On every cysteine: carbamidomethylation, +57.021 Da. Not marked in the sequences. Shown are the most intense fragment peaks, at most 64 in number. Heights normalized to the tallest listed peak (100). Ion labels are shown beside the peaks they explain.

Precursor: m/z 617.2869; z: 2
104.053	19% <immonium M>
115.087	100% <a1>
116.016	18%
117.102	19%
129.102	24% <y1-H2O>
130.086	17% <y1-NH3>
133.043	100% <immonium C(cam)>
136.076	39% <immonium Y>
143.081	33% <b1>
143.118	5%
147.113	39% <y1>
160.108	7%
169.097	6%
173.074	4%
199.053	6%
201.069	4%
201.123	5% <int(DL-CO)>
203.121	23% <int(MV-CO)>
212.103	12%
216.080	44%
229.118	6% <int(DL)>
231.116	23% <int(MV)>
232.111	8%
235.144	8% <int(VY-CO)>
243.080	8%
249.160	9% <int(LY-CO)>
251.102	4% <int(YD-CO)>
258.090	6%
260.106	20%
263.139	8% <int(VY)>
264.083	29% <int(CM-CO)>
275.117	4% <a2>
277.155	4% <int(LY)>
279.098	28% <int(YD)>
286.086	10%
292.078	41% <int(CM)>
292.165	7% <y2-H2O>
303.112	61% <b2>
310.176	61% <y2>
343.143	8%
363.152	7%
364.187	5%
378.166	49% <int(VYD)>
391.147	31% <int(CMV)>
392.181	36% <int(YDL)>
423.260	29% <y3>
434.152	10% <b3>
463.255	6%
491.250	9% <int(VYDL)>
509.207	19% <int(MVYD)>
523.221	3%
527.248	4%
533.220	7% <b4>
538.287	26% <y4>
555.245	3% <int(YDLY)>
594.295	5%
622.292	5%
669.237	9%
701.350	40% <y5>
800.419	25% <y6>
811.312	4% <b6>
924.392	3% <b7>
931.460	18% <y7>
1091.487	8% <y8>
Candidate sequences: {"(carb)-VCMVYDLYK": 0.99}
Calculated mass: 1232.5570 Da | Error: +1.8 ppm | Explained intensity: 82% | Backbone bonds with an ion: 8 of 8 | From protein: Bifunctional purine biosynthesis protein ATIC (ATIC, P31939) | Organism: Homo sapiens | Stretches of unproven order: none

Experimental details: The sample was obtained from Homo sapiens. Conditions of this sample: clinical group: histologically normal; time: adult; material: CD4+ T cells; extract: basic reversed-phase peptide fractionation; method: basic reversed-phase fractionation, LTQ Orbitrap Velos; fraction: 22. The protein sample was treated with trypsin for digestion. Ions fragmented via HCD.